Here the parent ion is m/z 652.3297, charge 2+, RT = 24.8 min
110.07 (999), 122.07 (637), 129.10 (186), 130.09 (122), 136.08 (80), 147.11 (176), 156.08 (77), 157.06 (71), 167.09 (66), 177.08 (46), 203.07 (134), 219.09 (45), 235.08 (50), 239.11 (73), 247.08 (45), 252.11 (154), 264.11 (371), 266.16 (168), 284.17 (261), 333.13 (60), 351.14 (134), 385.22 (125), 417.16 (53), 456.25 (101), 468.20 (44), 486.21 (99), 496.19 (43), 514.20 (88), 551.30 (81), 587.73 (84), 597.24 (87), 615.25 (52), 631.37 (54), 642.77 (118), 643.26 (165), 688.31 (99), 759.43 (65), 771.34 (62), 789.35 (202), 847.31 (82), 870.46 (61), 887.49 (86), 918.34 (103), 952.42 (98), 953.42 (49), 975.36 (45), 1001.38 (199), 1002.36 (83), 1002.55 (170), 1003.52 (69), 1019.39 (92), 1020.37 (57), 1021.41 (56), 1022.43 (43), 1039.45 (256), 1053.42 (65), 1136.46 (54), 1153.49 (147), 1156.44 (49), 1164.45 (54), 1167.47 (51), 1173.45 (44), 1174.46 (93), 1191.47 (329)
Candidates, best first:
- SDVDQQNELKK (probable)
Formula: C53H90N16O22; Cleavages seen: 5 of 10; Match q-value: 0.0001; Organism: Vibrio cholerae; Neutral mass: 1302.645 Da
Interpreted peaks: y1-H2O 129.10, y1-NH3 130.09, y1 147.11, b2 203.07, b4 417.16, y9++ 551.30, y5 631.37, y6 759.43, y7-NH3 870.46, y7 887.49

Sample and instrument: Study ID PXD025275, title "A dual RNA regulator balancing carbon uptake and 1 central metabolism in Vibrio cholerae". The sample originates from Vibrio cholerae O1 biovar El Tor str. N16961. Cleavage enzyme: trypsin. MS2 spectra: HCD, acquired on Q Exactive Plus.